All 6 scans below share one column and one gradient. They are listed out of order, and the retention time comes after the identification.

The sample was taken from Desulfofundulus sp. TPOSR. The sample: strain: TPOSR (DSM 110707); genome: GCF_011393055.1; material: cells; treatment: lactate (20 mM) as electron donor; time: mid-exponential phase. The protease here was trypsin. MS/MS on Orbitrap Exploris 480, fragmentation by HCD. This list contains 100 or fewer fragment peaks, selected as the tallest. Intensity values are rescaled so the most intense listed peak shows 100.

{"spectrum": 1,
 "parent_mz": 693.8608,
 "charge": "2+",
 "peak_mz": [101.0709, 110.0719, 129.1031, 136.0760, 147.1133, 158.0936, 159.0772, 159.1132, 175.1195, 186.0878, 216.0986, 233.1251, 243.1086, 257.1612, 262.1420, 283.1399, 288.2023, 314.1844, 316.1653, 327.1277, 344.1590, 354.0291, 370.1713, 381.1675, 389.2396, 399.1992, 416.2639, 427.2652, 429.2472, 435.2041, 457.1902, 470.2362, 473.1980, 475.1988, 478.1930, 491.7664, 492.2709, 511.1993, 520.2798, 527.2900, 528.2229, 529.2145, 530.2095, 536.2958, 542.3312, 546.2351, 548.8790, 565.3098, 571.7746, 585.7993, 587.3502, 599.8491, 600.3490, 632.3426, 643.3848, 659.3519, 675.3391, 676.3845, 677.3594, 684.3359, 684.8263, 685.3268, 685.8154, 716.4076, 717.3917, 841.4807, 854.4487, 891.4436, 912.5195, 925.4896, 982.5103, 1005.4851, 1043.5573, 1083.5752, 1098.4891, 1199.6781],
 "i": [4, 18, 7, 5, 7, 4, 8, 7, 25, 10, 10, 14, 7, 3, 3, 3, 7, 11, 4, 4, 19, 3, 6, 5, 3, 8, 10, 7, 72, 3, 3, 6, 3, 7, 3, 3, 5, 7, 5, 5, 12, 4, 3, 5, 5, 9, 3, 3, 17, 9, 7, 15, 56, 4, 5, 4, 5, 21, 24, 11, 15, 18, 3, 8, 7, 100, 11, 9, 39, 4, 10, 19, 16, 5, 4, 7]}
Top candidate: TGGQMAPTTLPGQK (very strong)
Fragment ions: 101.0709 imm Q; 129.1031 y1-H2O; 147.1133 y1; 159.0772 b2; 216.0986 b3; 243.1086 int(GGQ); 257.1612 y2-H2O; 283.1399 int(PGQ); 314.1844 y3-H2O; 316.1653 a4; 327.1277 b4-NH3; 344.1590 b4; 429.2472 y4; 457.1902 b5-H2O; 475.1988 b5; 528.2229 b6-H2O; 529.2145 b6-NH3; 542.3312 y5; 546.2351 b6; 643.3848 y6; 841.4807 y8; 912.5195 y9; 1043.5573 y10
Eluted at 18.1 min

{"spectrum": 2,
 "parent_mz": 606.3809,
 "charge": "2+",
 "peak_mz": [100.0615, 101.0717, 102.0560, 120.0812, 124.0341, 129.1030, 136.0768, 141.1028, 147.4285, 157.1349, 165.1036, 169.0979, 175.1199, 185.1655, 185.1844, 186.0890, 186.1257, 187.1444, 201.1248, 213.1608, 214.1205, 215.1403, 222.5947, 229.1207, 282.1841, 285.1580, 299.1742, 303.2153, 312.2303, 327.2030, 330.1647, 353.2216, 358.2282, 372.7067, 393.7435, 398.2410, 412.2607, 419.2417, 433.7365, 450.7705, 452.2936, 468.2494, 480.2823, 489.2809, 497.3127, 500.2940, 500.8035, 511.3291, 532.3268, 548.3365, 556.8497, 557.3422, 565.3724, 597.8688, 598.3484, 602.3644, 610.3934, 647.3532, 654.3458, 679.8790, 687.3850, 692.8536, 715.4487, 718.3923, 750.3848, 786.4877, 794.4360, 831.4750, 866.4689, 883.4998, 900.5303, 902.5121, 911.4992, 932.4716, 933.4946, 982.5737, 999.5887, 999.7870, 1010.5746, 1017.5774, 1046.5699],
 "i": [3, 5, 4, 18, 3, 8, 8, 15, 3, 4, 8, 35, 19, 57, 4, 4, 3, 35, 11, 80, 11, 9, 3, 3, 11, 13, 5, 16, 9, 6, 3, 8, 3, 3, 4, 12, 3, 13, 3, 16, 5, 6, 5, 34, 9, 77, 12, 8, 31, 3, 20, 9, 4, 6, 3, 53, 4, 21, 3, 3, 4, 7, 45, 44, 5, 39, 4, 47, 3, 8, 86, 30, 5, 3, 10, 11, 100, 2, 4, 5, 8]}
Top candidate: VLVNAIIGEKR (very strong)
Fragment ions: 102.0560 imm E; 175.1199 y1; 185.1655 a2; 186.0890 int(NA); 186.1257 int(VN-CO); 213.1608 b2; 214.1205 int(VN); 285.1580 int(VNA); 299.1742 int(NAI); 303.2153 y2; 312.2303 b3; 327.2030 int(LVN); 358.2282 y6++; 393.7435 y7++; 398.2410 int(LVNA); 412.2607 int(NAII); 450.7705 y8++; 480.2823 b5-NH3; 489.2809 y4; 497.3127 b5; 548.3365 y10-NH3++; 556.8497 y10++; 597.8688 prec-NH3++; 602.3644 y5; 610.3934 b6; 715.4487 y6; 786.4877 y7; 883.4998 y8-NH3; 900.5303 y8; 982.5737 y9-NH3
Eluted at 38.2 min

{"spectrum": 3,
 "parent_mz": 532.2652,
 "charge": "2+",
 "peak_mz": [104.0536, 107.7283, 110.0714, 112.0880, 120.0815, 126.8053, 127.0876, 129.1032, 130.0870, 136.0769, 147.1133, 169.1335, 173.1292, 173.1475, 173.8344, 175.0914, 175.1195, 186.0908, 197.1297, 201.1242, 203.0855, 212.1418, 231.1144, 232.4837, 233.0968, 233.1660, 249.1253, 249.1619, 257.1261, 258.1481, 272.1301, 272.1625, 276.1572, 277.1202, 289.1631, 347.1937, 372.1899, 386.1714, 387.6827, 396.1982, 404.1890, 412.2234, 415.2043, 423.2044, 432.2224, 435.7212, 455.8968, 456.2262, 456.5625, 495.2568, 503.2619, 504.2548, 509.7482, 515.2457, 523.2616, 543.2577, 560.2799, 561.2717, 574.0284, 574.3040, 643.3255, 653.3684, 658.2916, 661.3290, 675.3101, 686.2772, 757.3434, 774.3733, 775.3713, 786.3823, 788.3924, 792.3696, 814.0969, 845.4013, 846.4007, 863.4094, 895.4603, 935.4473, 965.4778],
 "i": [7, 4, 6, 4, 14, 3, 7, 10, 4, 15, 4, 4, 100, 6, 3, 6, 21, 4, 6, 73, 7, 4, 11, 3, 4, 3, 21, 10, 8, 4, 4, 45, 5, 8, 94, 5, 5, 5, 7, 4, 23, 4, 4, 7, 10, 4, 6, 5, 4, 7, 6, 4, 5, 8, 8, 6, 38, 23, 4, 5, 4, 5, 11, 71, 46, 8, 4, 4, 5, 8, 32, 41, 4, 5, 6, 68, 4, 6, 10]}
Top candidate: SLAMTGVN[Deamidated]NR (very strong)
Fragment ions: 104.0536 imm M; 112.0880 imm R-NH3; 173.1292 a2; 175.0914 int(AM-CO); 175.1195 y1; 201.1242 b2; 203.0855 int(AM); 233.0968 int(MT); 258.1481 int(TGV); 272.1625 b3; 289.1631 y2; 386.1714 int(GVN[Deamidated]N); 387.6827 y7-H2O++; 404.1890 y3; 423.2044 y8-H2O++; 503.2619 y4; 504.2548 b5; 523.2616 prec-H2O++; 543.2577 b6-H2O; 560.2799 y5; 561.2717 b6; 643.3255 y6-H2O; 661.3290 y6; 775.3713 b8; 792.3696 y7; 845.4013 y8-H2O; 863.4094 y8
Eluted at 18.0 min

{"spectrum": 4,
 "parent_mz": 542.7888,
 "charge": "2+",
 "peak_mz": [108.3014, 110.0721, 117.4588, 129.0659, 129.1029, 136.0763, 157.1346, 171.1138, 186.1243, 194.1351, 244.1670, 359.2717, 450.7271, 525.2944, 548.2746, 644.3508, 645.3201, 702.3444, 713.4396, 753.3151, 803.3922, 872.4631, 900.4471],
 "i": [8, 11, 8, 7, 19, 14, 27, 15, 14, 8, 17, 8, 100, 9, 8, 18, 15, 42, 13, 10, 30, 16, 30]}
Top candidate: AIPTGPGNTEK (very strong)
Fragment ions: 129.1029 y1-H2O; 157.1346 a2; 450.7271 y9++; 548.2746 y5; 645.3201 y6; 702.3444 y7; 803.3922 y8; 900.4471 y9
Eluted at 12.5 min

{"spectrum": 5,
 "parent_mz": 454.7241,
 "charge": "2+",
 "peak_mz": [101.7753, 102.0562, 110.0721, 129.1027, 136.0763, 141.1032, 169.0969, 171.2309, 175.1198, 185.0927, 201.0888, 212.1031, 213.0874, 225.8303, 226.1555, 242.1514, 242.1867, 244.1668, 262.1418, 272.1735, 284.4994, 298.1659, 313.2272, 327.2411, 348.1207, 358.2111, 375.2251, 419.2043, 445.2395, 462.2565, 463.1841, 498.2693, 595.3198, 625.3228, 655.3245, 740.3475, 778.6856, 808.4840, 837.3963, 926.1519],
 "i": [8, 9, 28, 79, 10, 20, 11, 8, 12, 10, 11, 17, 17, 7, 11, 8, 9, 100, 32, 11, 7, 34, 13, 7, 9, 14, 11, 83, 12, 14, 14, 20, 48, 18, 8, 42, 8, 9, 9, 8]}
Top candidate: APDYSIKD (very strong)
Fragment ions: 136.0763 imm Y; 141.1032 a2; 169.0969 b2; 262.1418 y2; 375.2251 y3; 419.2043 y7++; 462.2565 y4; 463.1841 int(PDYS); 625.3228 y5; 740.3475 y6; 837.3963 y7
Eluted at 16.4 min

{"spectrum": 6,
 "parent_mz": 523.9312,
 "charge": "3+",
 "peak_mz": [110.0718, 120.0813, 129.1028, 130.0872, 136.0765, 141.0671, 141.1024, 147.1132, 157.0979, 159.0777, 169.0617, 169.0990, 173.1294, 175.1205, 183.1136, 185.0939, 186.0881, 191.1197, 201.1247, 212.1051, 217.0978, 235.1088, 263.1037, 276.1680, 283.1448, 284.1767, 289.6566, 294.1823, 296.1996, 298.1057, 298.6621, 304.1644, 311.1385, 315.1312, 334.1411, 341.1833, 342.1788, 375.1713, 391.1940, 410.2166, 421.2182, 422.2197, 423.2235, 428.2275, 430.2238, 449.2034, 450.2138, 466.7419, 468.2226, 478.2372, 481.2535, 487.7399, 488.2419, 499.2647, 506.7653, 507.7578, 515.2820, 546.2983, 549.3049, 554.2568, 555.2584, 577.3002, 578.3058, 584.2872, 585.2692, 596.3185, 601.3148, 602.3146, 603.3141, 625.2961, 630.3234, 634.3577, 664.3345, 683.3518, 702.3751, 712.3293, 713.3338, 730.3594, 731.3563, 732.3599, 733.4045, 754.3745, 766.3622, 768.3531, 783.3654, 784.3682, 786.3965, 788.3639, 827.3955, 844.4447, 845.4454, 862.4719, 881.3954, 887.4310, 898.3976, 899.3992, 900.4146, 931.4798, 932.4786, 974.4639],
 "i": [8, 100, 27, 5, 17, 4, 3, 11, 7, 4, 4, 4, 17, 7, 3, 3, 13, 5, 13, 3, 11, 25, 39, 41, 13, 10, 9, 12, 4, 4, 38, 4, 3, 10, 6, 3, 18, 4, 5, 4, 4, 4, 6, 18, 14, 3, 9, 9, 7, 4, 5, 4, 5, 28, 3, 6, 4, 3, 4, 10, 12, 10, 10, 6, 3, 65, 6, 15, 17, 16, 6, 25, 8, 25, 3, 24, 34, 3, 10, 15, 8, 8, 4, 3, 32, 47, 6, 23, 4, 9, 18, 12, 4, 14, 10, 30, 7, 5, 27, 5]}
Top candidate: FYKYEGVSPAGSHK (very strong)
Fragment ions: 110.0718 imm H; 120.0813 imm F; 129.1028 y1-H2O; 130.0872 y1-NH3; 136.0765 imm Y; 141.1024 int(PA-CO); 147.1132 y1; 157.0979 int(GV); 169.0990 int(PA); 185.0939 int(SP); 283.1448 a2; 284.1767 y2; 289.6566 y6-H2O++; 298.6621 y6++; 311.1385 b2; 341.1833 int(GVSP); 342.1788 y7++; 410.2166 y4-H2O; 428.2275 y4; 449.2034 int(YEGV); 450.2138 int(PAGSH); 481.2535 y5-H2O; 487.7399 b8++; 499.2647 y5; 578.3058 y6-H2O; 584.2872 b4-H2O; 585.2692 b4-NH3; 596.3185 y6; 630.3234 y12++; 683.3518 y7; 712.3293 b13++; 713.3338 b5-H2O; 788.3639 b6; 887.4310 b7; 974.4639 b8
Eluted at 18.7 min